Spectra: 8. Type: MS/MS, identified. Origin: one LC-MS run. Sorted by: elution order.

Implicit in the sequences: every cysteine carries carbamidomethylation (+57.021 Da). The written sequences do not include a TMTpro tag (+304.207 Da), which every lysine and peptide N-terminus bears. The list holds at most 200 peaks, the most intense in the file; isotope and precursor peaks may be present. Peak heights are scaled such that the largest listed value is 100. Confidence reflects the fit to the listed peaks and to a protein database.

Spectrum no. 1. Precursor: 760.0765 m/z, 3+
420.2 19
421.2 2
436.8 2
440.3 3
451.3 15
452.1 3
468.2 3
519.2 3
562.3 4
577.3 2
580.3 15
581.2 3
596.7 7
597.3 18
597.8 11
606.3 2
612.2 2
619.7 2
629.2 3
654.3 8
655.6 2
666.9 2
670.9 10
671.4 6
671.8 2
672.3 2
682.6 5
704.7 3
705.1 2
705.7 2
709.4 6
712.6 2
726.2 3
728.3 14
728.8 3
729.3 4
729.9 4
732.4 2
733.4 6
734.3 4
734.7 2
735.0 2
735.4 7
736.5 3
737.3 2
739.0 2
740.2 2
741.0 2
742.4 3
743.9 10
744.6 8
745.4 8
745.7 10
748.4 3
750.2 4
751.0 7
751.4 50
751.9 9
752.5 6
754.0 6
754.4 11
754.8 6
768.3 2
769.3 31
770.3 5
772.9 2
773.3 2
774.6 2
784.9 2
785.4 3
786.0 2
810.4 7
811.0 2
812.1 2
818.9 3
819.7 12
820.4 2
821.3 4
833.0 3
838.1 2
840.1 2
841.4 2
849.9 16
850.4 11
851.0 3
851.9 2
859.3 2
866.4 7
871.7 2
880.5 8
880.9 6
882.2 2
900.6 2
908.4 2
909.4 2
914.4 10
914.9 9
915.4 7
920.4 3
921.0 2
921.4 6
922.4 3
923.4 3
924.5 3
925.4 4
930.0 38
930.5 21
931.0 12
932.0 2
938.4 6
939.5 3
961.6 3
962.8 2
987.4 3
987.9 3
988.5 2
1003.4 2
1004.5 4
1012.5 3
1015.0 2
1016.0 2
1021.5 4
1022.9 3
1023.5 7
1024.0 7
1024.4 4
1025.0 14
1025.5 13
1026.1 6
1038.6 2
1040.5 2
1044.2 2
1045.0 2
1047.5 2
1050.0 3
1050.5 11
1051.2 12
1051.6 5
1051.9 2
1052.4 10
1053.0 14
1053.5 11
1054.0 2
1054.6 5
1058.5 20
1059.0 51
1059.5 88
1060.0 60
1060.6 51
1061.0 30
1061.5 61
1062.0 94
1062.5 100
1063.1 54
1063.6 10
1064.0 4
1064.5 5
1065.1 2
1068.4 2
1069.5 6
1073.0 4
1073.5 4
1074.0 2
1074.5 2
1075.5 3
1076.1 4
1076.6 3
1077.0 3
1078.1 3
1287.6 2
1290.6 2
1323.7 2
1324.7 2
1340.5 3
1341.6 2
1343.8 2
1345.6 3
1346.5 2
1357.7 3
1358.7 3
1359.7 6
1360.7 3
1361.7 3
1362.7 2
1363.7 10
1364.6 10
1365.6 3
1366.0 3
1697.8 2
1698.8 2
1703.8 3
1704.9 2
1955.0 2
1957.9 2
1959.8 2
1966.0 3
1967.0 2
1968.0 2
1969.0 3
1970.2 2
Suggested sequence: DVSQSSIYRQTEEK (confidence 0.90)
Elemental formula: C85[13C]14H162N22[15N]4O34
Monoisotopic mass: 2277.2098 Da
Explained intensity: 11%
Backbone bonds with an ion: 10 of 13
What each peak is:
- y1, 451.3
- y2, 580.3
- y3, 709.4
- y4, 810.4
- y5, 938.4
- y13++, 930.0
- b1, 420.2
- b2, 519.2
- b3, 606.3
- b5, 821.3
- b7, 1021.5
- b9++, 670.9
- b12++, 849.9
- b13++, 914.4
- precursor-H2O+++, 754.4
- b1 13C, 421.2
- y1 13C, 452.1
- y2 13C, 581.2
- y5 13C, 939.5

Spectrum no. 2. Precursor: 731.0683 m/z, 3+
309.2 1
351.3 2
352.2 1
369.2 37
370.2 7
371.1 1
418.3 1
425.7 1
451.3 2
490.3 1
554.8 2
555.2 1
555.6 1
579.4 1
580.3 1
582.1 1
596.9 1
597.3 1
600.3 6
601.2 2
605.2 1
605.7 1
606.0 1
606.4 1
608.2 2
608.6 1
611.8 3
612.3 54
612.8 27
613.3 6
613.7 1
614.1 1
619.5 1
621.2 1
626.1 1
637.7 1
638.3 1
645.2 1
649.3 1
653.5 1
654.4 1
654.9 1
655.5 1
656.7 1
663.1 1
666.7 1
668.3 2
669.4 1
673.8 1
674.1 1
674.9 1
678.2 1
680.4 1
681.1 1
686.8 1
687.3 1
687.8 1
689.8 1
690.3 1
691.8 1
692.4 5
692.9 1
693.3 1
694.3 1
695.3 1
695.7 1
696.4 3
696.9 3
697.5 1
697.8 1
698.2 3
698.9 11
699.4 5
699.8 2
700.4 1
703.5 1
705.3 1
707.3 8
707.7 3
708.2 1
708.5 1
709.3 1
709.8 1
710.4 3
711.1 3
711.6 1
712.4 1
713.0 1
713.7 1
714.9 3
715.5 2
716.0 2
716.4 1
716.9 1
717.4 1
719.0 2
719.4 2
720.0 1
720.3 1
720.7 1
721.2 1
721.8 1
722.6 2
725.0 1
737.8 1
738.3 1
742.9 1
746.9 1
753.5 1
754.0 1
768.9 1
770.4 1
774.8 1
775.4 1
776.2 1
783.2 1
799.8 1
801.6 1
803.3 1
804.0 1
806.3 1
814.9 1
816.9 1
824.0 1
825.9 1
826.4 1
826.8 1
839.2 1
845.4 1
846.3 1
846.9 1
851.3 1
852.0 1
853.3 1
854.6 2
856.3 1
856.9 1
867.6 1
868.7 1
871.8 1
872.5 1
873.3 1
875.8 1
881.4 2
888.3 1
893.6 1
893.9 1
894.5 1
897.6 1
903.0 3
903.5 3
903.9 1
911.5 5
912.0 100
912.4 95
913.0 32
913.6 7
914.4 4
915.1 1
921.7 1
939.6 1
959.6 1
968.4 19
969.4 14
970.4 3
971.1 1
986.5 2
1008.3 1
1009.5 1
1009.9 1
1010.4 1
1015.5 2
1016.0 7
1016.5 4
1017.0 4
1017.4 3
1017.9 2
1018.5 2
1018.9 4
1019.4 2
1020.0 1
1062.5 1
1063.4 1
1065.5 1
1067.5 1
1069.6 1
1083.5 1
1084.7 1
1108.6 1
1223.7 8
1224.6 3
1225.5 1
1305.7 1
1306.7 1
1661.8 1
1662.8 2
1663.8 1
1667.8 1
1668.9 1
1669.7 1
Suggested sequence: LKEEDPATGTGDPPR (confidence 0.98)
Elemental formula: C82[13C]14H157N21[15N]4O32
Monoisotopic mass: 2190.1778 Da
Explained intensity: 38%
Backbone bonds with an ion: 5 of 14
From protein: Ubiquitin carboxyl-terminal hydrolase (USP5, G7N5U1)
Location: 79-93
What each peak is:
- y3, 369.2
- y7, 699.4
- y10, 968.4
- b4++, 554.8
- b5, 1223.7
- b5++, 612.3
- b7++, 696.4
- b12++, 912.0
- y3-H2O, 351.3
- b12-H2O++, 903.0
- y3 13C, 370.2
- y10 13C, 969.4
- b5 13C, 1224.6

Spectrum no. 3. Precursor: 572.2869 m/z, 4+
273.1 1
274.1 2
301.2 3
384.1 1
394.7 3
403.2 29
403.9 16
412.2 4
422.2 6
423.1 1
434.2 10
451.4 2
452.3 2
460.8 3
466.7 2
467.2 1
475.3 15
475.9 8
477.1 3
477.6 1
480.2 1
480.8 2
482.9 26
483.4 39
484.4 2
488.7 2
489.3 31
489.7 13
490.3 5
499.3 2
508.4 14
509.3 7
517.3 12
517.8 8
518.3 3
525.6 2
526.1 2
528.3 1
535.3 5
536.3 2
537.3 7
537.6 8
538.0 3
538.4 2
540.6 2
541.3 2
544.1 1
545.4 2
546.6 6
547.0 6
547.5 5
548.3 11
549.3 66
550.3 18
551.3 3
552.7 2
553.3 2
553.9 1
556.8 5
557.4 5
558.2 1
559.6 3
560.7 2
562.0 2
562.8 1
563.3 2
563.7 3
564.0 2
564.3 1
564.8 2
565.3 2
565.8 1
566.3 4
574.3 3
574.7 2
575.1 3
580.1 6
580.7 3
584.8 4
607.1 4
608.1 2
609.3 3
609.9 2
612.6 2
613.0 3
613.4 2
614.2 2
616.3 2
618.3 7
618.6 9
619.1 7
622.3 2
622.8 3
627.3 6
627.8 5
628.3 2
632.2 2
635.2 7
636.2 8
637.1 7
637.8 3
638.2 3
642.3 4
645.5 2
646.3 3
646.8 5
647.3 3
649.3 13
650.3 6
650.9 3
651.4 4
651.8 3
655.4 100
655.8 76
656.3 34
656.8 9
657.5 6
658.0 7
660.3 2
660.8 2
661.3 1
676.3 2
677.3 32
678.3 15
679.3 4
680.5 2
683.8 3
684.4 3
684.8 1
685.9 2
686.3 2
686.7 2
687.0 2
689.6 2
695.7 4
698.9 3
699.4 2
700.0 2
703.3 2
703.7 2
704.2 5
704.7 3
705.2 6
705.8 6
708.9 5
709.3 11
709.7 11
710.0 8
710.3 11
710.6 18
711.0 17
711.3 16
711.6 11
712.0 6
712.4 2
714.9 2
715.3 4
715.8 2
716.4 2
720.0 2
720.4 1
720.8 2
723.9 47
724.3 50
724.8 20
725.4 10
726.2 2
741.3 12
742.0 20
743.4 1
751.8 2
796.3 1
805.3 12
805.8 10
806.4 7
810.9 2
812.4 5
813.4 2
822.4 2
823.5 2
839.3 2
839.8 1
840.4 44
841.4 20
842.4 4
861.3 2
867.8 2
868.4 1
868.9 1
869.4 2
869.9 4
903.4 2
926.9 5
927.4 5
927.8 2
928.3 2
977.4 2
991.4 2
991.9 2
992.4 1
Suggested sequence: EDQYHYLLDRNLSCR (confidence 0.99)
Elemental formula: C92[13C]7H153N27[15N]2O31S
Monoisotopic mass: 2285.1184 Da
Explained intensity: 35%
Backbone bonds with an ion: 9 of 14
What each peak is:
- y3, 422.2
- y4, 535.3
- y5, 649.3
- y6++, 403.2
- y10++, 655.4
- y11++, 724.3
- y12++, 805.8
- b1, 434.2
- b2, 549.3
- b3, 677.3
- b4, 840.4
- b5++, 489.3
- b9++, 741.3
- y8-H2O++, 508.4
- y8++ or y4-H2O, 517.3
- y3 13C, 423.1
- y4 13C, 536.3
- b2 13C, 550.3
- y5 13C, 650.3
- b3 13C, 678.3
- b4 13C, 841.4

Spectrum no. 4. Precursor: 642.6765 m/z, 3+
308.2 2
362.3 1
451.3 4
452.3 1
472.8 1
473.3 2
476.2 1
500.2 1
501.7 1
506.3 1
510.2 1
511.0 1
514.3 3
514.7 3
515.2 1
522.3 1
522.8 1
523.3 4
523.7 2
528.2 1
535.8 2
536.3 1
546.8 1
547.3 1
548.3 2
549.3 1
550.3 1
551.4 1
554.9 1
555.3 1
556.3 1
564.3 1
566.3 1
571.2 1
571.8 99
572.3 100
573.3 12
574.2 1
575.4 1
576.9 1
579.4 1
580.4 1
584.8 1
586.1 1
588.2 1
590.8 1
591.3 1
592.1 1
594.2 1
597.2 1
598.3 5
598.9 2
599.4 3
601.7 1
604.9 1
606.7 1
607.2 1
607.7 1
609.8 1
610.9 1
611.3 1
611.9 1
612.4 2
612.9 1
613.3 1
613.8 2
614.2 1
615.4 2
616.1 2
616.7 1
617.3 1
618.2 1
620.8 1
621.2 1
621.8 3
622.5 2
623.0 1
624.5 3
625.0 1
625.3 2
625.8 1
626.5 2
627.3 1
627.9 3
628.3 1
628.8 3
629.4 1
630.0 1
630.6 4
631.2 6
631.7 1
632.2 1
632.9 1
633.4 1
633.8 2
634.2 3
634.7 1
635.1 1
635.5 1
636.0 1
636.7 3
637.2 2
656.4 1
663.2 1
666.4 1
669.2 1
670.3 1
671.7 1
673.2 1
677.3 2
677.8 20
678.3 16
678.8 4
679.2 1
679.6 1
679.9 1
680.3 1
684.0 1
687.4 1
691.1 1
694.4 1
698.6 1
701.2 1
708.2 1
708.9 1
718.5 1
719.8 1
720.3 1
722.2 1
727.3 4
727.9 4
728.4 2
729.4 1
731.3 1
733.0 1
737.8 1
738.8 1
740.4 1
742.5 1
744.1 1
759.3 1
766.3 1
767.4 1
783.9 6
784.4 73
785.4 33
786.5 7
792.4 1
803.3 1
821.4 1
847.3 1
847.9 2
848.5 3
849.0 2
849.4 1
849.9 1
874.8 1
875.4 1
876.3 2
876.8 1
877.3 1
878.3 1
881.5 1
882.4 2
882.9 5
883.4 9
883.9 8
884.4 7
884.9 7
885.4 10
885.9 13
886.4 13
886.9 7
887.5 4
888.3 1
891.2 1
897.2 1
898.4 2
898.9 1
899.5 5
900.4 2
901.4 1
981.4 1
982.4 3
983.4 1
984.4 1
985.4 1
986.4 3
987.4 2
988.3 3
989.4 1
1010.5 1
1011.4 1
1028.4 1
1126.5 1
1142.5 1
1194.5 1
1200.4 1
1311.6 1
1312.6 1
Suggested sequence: GPRPWEDPDVLQGR (confidence 0.99)
Elemental formula: C79[13C]7H133N23[15N]2O25
Monoisotopic mass: 1925.0080 Da
Explained intensity: 52%
Backbone bonds with an ion: 6 of 13
What each peak is:
- y5, 572.3
- y7, 784.4
- y8, 899.5
- b3, 615.4
- b7++, 571.8
- b9++, 677.8
- b10++, 727.3
- b11++, 783.9
- b3-NH3, 598.3
- y5 13C, 573.3
- y7 13C, 785.4
- y8 13C, 900.4

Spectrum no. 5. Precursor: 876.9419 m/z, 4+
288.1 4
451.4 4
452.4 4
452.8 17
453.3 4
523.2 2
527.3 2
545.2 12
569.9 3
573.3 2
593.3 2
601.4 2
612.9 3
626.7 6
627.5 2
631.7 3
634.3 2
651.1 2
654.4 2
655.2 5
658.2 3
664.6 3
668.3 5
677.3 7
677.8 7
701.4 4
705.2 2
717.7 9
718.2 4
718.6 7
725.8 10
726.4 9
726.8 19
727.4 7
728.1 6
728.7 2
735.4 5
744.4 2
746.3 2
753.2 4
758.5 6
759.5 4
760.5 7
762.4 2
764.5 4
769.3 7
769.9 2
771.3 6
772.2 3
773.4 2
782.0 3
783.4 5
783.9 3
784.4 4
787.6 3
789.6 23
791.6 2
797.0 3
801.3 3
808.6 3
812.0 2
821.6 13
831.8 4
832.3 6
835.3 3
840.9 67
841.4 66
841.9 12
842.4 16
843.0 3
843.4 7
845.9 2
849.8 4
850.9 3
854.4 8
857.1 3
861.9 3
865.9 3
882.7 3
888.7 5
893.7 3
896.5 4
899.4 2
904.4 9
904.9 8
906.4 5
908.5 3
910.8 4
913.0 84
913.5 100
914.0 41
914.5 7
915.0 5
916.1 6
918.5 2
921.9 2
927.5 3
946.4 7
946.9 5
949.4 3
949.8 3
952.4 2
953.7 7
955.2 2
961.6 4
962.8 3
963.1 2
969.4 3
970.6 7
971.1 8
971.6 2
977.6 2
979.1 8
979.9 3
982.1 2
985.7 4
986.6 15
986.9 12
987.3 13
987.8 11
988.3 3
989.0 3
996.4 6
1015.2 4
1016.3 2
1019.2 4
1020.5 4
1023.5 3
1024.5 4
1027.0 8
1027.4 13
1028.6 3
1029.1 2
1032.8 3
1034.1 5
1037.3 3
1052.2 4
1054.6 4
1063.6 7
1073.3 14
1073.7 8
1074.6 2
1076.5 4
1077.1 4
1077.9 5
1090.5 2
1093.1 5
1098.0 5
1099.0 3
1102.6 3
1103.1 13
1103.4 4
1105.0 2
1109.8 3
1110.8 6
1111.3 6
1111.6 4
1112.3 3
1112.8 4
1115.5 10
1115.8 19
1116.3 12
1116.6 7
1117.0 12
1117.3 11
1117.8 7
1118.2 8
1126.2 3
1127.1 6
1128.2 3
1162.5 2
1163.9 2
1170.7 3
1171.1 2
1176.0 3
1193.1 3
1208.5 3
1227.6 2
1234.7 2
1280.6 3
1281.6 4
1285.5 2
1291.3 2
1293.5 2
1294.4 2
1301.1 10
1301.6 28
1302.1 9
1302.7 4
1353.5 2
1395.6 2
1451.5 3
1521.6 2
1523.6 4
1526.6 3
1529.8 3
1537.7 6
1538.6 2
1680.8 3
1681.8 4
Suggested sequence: REQADTCSTVLDPNVLVTCNRPEQEIR (confidence 0.99)
Elemental formula: C138[13C]7H243N43[15N]2O51S2
Monoisotopic mass: 3503.7422 Da
Explained intensity: 23%
Backbone bonds with an ion: 7 of 26
From protein: Ephrin-B1 (EFNB1, G7NRT3)
Location: 83-109
What each peak is:
- y2, 288.1
- y4, 545.2
- y7, 927.5
- y15++, 913.0
- y17++, 1027.4
- y22++, 1301.6
- b4, 789.6
- b5, 904.4
- b5++, 452.8
- b10++, 726.8
- b12, 1680.8
- b12++, 840.9
- b25+++, 1073.3
- b15-H2O++, 986.9
- b12 13C, 1681.8

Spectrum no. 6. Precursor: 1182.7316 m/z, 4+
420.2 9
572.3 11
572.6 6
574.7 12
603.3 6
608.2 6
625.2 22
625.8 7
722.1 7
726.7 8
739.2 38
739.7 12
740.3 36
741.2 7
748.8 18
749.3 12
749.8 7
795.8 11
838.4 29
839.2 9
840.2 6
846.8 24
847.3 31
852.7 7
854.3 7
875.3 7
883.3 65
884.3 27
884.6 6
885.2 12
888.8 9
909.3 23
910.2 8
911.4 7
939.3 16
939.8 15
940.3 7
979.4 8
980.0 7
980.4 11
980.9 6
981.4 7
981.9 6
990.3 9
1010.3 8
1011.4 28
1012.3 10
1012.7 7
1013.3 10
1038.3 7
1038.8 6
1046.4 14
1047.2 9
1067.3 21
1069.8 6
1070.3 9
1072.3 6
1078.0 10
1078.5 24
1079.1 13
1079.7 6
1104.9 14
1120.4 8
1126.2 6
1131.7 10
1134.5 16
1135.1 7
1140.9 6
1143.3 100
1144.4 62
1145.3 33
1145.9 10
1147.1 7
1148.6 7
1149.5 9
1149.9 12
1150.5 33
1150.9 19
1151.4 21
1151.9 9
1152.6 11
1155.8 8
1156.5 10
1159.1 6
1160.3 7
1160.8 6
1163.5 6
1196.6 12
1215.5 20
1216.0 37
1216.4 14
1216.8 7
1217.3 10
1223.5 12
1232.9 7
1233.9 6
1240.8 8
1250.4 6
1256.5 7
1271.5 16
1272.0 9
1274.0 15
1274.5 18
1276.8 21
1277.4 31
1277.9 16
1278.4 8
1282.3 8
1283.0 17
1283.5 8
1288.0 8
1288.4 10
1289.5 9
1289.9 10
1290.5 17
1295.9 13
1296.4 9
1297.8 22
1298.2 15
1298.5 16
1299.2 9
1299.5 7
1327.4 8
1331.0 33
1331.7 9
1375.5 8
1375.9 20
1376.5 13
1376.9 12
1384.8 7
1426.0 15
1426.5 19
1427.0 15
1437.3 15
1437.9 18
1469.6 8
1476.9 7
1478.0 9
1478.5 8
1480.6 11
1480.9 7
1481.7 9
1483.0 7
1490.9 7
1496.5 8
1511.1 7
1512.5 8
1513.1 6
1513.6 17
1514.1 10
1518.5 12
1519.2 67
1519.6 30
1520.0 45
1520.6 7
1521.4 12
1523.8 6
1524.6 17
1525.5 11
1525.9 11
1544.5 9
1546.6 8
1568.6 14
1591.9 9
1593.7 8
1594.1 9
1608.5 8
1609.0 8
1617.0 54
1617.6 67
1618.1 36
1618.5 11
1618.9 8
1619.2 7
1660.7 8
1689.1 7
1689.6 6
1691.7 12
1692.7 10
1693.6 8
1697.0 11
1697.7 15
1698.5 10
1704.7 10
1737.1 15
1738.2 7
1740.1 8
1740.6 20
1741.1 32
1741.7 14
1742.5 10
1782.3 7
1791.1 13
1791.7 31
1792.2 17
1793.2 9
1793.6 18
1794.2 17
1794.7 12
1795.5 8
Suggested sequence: DMGCDQHTSCPVGQTCCPSLGGGWACCQLPHAVCCEDR (confidence 0.99)
Elemental formula: C181[13C]7H292N58[15N]2O65S9
Monoisotopic mass: 4726.9050 Da
Explained intensity: 24%
Backbone bonds with an ion: 19 of 37
What each peak is:
- y5, 739.2
- y7, 909.3
- y8, 1046.4
- y9, 1143.3
- y10, 1256.5
- y12, 1544.5
- y13, 1704.7
- y21++, 1216.0
- y24++, 1426.0
- y28++, 1617.0
- y30++, 1740.1
- b1, 420.2
- b3, 608.2
- b5, 883.3
- b6, 1011.4
- b7, 1148.6
- b7++, 574.7
- b8++, 625.2
- b10, 1496.5
- b10++, 748.8
- b12++, 847.3
- b13++, 875.3
- b17++, 1149.9
- b20++, 1298.5
- y5-NH3, 722.1
- b5 13C, 884.3
- y7 13C, 910.2
- b6 13C, 1012.3
- y9 13C, 1144.4

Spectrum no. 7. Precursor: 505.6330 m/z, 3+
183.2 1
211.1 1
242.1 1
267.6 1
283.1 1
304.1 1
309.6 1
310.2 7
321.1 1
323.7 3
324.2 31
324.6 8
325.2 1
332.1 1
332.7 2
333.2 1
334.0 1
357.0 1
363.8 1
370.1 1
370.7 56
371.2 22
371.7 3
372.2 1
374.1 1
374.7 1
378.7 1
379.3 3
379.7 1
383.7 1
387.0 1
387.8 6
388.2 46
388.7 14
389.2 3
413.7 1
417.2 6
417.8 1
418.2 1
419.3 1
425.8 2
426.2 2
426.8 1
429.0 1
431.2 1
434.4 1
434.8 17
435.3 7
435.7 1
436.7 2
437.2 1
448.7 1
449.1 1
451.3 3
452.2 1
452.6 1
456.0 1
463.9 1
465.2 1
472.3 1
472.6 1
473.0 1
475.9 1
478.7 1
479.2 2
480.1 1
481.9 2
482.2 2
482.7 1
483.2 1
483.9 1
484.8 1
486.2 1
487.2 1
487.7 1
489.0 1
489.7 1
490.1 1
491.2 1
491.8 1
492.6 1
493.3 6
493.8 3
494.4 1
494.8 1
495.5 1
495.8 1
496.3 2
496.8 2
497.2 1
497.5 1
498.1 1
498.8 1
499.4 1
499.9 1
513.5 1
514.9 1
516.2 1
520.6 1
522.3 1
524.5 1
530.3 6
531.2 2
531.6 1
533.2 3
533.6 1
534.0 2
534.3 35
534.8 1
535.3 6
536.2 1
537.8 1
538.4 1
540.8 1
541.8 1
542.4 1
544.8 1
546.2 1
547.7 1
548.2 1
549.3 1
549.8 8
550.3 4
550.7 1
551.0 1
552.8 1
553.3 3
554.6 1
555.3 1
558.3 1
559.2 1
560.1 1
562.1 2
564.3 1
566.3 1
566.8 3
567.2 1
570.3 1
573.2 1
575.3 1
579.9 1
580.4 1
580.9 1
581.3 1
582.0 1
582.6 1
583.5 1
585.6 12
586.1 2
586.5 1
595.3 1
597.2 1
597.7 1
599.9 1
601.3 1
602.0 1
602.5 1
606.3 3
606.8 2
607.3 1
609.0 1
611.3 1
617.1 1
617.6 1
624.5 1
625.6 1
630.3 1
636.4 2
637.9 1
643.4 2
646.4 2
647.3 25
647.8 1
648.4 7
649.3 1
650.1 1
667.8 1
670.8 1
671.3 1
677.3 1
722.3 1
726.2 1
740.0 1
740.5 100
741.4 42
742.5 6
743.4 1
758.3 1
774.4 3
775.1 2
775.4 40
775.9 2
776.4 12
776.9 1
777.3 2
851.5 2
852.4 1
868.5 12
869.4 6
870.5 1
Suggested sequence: NDLQPLLIER (confidence 0.99)
Elemental formula: C61[13C]7H116N16[15N]2O20
Monoisotopic mass: 1513.8789 Da
Explained intensity: 62%
Backbone bonds with an ion: 6 of 9
From protein: Glutaminyl-peptide cyclotransferase (QPCT, G7N9U7)
Location: 68-77
What each peak is:
- y3, 417.2
- y4, 530.3
- y5, 643.4
- y6, 740.5
- y6++, 370.7
- y7, 868.5
- y7++, 434.8
- b2, 534.3
- b3, 647.3
- b3++, 324.2
- b4, 775.4
- b4++, 388.2
- b5++, 436.7
- b6++, 493.3
- b7++, 549.8
- y4 13C, 531.2
- y6 13C, 741.4
- y7 13C, 869.4

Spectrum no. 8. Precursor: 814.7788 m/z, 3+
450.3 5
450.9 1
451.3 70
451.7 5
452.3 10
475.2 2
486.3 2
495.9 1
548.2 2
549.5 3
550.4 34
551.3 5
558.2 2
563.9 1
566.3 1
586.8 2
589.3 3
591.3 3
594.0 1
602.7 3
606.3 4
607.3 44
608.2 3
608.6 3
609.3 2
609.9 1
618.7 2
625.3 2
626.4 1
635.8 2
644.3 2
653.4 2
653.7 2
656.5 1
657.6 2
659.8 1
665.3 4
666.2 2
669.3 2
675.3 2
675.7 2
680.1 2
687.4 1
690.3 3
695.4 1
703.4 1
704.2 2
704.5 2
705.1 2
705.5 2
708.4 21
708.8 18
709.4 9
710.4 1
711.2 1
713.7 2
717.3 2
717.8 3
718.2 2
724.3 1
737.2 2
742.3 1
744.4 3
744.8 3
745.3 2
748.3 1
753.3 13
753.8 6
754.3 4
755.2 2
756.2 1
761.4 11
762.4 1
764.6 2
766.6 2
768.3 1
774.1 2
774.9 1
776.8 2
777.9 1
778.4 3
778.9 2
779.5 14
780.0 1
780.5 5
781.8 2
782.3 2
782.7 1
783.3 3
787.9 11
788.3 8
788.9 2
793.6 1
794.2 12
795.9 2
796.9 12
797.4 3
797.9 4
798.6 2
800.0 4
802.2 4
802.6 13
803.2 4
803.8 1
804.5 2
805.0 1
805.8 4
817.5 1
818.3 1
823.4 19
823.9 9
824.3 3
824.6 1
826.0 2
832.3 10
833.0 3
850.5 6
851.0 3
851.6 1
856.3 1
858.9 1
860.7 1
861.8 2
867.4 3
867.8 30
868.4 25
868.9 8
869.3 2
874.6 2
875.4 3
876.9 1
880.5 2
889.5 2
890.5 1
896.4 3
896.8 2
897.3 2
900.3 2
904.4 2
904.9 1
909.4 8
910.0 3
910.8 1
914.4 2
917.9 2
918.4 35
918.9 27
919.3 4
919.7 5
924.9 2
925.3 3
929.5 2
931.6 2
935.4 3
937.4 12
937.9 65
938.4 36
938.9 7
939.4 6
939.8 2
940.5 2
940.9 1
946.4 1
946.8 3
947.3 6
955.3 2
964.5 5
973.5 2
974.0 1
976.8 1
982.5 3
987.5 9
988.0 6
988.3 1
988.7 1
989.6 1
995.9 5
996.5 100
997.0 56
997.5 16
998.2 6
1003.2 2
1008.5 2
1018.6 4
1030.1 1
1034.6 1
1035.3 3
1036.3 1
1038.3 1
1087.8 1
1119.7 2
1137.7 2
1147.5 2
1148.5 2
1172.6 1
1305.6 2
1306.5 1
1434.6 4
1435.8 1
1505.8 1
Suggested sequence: AVLDVSEEGTEASAATGVK (confidence 0.99)
Elemental formula: C92[13C]14H178N22[15N]4O38
Monoisotopic mass: 2441.3146 Da
Explained intensity: 44%
Backbone bonds with an ion: 12 of 18
What each peak is:
- y1, 451.3
- y2, 550.4
- y3, 607.3
- y4, 708.4
- y5, 779.5
- y6, 850.5
- y7, 937.4
- y8, 1008.5
- b5, 802.6
- b6, 889.5
- b7, 1018.6
- b8, 1147.5
- b11, 1434.6
- b12++, 753.3
- b13++, 796.9
- b14++, 832.3
- b15++, 867.8
- b16++, 918.4
- b18++, 996.5
- y5-H2O, 761.4
- b11-H2O++, 708.8
- b13-H2O++, 787.9
- b14-H2O++, 823.4
- b18-H2O++, 987.5
- y2 13C, 551.3
- y3 13C, 608.2
- y5-H2O 13C, 762.4
- b6 13C, 890.5
- b8 13C, 1148.5
- b11 13C, 1435.8

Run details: Taxon: Macaca mulatta. Recorded for this sample: run type: fraction series; material: seminal fluid; mixed conditions: pre-THC, moderate THC, heavy THC and post-discontinuation samples plus pooled reference. Proteins were proteolysed with trypsin. The spectra were recorded on Orbitrap Fusion. Low-resolution MS/MS; allow 0.5 m/z on fragment masses.